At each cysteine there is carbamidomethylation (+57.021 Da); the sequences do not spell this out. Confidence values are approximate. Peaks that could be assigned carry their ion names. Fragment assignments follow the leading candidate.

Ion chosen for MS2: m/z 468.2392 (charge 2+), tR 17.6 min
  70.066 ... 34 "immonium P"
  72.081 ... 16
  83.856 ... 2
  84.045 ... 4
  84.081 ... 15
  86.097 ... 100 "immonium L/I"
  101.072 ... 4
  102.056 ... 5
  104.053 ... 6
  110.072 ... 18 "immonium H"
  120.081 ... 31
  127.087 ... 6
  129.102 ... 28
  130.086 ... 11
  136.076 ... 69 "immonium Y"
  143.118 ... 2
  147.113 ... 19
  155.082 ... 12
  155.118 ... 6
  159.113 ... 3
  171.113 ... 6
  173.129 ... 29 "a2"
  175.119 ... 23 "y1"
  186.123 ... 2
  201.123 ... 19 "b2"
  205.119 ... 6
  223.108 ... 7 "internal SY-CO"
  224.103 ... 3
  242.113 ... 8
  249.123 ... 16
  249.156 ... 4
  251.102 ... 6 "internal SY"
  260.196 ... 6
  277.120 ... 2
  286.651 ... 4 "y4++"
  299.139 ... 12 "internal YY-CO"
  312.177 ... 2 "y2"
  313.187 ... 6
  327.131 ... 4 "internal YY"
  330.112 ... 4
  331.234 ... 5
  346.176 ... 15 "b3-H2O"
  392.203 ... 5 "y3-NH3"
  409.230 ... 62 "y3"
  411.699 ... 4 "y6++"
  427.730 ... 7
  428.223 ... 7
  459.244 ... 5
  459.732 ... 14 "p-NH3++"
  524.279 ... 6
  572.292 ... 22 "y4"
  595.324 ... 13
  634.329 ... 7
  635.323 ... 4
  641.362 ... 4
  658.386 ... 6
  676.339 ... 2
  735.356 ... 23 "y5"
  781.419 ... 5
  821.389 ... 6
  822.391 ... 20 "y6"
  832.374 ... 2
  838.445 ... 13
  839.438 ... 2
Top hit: LSYYPHR
Conf.: very high
Could also be: nothing close
Modified residues: none
Elemental formula: C44H62N12O11
Calculated monoisotopic mass: 934.4661 Da
Precursor mass error: -2.4 ppm
Backbone bonds with an ion: 6 of 6
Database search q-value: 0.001
Protein match: Glycine N-methyltransferase (PSYICH_LOCUS432, A0A9P0CHV2)
Protein positions: 247-253

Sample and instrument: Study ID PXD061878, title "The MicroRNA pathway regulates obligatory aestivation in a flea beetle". The sample was sourced from Psylliodes chrysocephalus. Conditions of this sample: material: whole body, adult females (pool of 4). The digestion used trypsin. Spectra were recorded on Q Exactive using HCD fragmentation.